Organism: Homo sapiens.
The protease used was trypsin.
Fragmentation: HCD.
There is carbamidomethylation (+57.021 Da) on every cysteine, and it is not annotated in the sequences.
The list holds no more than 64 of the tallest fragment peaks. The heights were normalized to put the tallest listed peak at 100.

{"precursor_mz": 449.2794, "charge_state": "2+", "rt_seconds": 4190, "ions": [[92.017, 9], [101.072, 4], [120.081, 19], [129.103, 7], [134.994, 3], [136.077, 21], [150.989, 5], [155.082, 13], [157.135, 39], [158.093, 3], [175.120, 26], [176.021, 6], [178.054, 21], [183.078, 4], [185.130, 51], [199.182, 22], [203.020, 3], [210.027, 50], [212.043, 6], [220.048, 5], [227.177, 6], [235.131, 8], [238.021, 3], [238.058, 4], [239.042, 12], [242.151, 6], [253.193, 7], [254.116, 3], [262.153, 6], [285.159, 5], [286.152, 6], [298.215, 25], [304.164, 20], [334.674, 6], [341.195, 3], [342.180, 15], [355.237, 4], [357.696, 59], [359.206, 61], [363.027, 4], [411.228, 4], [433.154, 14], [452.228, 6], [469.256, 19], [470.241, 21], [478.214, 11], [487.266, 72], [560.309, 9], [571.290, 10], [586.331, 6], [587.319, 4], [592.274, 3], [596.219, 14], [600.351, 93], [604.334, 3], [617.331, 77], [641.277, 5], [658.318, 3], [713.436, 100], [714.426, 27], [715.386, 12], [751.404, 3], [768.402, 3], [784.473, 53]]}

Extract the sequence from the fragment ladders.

The precursor's neutral mass is 896.544 Da, given m/z 449.2794 and charge 2+.

y ions in order from the C-terminus, measured from water plus a proton (19.018):
y1 175.120: +156.102 = R
y2 262.153: +87.033 = S
y3 359.206: +97.053 = P
y4 487.266: +128.060 = Q
y5 600.351: +113.085 = L/I
y6 713.436: +113.085 = L/I
y7 784.473: +71.037 = A
Going from the last y ion to the whole peptide (MH+): 113.08 = L/I

In the b series, reading runs from the N-terminus and begins at a proton (1.007):
b2 185.130: +184.123 = a gap (could be A + L/I, in either order)
b3 298.215: +113.085 = L/I

The peptide in the match is LALIQPSR, at 896.544 Da by calculation. Telling L from I takes more than these masses.

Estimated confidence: firm
Fragment annotation: 713.436 -> y6, 600.351 -> y5, 487.266 -> y4, 359.206 -> y3, 784.473 -> y7, 185.130 -> b2, 157.135 -> a2, 175.120 -> y1, 298.215 -> b3, 199.182 -> int. LI-CO, 470.241 -> y4-NH3, 469.256 -> y4-H2O, 342.180 -> y3-NH3, 235.131 -> y4-H2O++, 262.153 -> y2, 242.151 -> int. IQ, 227.177 -> int. LI, 355.237 -> int. LIQ, 101.072 -> Q immonium, 341.195 -> y3-H2O, 158.093 -> y1-NH3